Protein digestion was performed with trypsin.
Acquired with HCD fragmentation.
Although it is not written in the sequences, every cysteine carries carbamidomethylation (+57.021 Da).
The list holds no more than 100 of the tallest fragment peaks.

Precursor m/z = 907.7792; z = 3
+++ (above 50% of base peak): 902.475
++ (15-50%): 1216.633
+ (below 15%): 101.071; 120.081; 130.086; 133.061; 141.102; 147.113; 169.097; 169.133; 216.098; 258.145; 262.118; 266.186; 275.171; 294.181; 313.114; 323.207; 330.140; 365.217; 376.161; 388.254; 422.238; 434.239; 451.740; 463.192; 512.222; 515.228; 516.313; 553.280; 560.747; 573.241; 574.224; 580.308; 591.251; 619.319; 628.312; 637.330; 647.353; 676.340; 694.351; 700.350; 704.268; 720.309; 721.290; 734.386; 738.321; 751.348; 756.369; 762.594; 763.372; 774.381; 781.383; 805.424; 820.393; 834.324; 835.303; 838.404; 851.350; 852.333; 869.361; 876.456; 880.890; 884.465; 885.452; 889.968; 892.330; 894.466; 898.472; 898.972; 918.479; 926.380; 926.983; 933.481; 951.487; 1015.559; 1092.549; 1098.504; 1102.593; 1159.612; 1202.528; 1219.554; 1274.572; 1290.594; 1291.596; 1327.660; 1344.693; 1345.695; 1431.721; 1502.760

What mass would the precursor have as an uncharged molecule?
The m/z less the proton mass (1.00728), all multiplied by 3, is 2720.316 Da.

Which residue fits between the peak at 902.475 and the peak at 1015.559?
Subtraction gives 113.084, which matches the residue mass of leucine or isoleucine (L/I) (113.084).

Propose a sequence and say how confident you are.
FNNSQFMGPPVASQGGSLPASMQLQK, probability 99%

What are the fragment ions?
147.113 [y1] | 275.171 [y2] | 388.254 [y3] | 516.313 [y4] | 647.353 [y5] | 734.386 [y6] | 805.424 [y7] | 902.475 [y8] | 451.740 [y8²⁺] | 1015.559 [y9] | 1102.593 [y10] | 1159.612 [y11] | 580.308 [y11²⁺] | 1216.633 [y12] | 1344.693 [y13] | 1431.721 [y14] | 1502.760 [y15] | 898.472 [y18²⁺] | 926.983 [y19²⁺] | 262.118 [b2] | 376.161 [b3] | 463.192 [b4] | 591.251 [b5] | 738.321 [b6] | 869.361 [b7] | 926.380 [b8] | 1219.554 [b11] | 1290.594 [b12] | 130.086 [y1-NH3] | 258.145 [y2-NH3] | 884.465 [y8-H2O] | 885.452 [y8-NH3] | 1327.660 [y13-NH3] | 573.241 [b5-H2O] | 574.224 [b5-NH3] | 720.309 [b6-H2O] | 721.290 [b6-NH3] | 851.350 [b7-H2O] | 852.333 [b7-NH3] | 1202.528 [b11-NH3] | 141.102 [internal-PA-CO] | 169.097 [internal-PA] | 216.098 [internal-SQ] | 294.181 [internal-PPV] | 330.140 [internal-NSQ] | 365.217 [internal-PPVA] | 515.228 [internal-PASMQ] | 628.312 [internal-PASMQL] | 101.071 [imm. Q] | 120.081 [imm. F] | 898.972 [y18²⁺ M+1] | 1291.596 [b12 M+1] | 1345.695 [y13 M+1]

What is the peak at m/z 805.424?
m/z 805.424 = y7; the last 7 residues (ASMQLQK), charge 1+.

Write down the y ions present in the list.
y1, y2, y3, y4, y5, y6, y7, y8, y9, y10, y11, y12, y13, y14, y15, y18 and y19.

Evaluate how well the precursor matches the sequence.
The mass error is +3.9 ppm, as the calculated m/z is 907.7756.

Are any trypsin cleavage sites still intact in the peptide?
It has none.